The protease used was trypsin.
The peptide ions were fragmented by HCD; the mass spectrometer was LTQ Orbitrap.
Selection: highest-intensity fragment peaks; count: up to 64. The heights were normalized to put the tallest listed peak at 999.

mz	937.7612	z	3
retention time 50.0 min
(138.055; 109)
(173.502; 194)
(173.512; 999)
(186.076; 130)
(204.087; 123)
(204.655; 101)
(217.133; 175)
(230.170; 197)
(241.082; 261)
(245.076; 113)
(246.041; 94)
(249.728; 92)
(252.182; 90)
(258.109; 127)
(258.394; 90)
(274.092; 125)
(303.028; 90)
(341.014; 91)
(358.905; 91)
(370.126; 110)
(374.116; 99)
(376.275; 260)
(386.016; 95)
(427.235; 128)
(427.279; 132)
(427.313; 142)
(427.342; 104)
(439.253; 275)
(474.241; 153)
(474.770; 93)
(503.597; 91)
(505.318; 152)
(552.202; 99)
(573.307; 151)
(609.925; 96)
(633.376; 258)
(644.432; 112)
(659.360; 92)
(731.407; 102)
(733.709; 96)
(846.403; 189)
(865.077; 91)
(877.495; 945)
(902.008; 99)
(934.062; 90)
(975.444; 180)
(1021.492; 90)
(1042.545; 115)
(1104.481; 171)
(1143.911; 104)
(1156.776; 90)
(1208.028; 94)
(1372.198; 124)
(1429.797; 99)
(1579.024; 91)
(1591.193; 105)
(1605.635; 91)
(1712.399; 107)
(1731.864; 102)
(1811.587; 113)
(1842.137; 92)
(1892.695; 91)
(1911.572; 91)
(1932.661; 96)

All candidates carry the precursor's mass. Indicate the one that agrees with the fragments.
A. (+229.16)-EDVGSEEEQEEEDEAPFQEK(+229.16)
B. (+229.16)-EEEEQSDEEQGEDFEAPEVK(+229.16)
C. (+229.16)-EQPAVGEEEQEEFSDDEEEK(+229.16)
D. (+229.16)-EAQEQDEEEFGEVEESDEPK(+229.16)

The answer is A, (+229.16)-EDVGSEEEQEEEDEAPFQEK(+229.16). Looking at matched b and y ions, we get 11 for A, 1 for B, 2 for C and 1 for D.

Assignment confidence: near certain
Labelled peaks: y5 877.495; y5²⁺ 439.253; y1 376.275; y3 633.376; tag ion 230.170; b6 846.403; b7 975.444; b8 1104.481; b2 474.241; y2 505.318; b3 573.307; EED internal 374.116; y6²⁺ 474.770